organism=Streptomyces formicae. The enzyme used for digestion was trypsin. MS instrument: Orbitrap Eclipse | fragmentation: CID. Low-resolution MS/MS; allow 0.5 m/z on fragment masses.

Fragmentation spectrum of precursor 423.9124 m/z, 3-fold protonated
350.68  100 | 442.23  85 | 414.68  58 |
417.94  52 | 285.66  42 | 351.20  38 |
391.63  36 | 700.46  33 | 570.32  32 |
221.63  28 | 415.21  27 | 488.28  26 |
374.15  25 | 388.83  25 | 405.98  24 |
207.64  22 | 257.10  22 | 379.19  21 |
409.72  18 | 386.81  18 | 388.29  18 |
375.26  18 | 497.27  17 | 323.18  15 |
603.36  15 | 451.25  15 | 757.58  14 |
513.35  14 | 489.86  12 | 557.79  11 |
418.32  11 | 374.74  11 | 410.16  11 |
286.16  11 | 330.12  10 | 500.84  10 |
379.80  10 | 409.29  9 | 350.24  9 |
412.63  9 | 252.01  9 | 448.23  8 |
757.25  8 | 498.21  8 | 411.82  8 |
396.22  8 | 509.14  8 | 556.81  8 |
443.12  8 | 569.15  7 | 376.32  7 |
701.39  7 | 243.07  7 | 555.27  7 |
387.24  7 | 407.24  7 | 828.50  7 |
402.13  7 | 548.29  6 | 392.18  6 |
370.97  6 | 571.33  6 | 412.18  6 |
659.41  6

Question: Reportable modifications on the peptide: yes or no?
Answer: Yes, the peptide bears a TMTpro tag on the N-terminus.

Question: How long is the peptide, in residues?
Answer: Length: 9 residues.

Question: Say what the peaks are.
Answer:
375.26  y3 +TVR
488.28  y4 +L
603.36  y5 +D
700.46  y6 +P
350.68  y6^2+
379.19  y7^2+ +G
828.50  y8 +A
414.68  y8^2+
442.23  b1 +[+304.2071]-H
221.63  b1^2+
513.35  b2 +A
570.32  b3 +G
285.66  b3^2+
391.63  b5^2+ +PD
448.23  b6^2+ +L
548.29  b8^2+ +TV
489.86  b7-H2O^2+
257.10  b2^2+ or y2-NH3
417.94  precursor-H2O^3+
443.12  b1 isotope
571.33  b3 isotope
701.39  y6 isotope

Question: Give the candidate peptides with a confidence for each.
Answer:
- [+304.2071]-HAGPDLTVR (confidence 0.99)

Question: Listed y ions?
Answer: y3, y4, y5, y6, y7 and y8.

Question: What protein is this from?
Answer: histidine kinase (KY5_2640c, A0A291Q7Y7), residues 336 to 344.

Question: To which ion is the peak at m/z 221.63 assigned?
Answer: For m/z 221.63, the assignment is b1^2+: the first residue (H), charge 2+.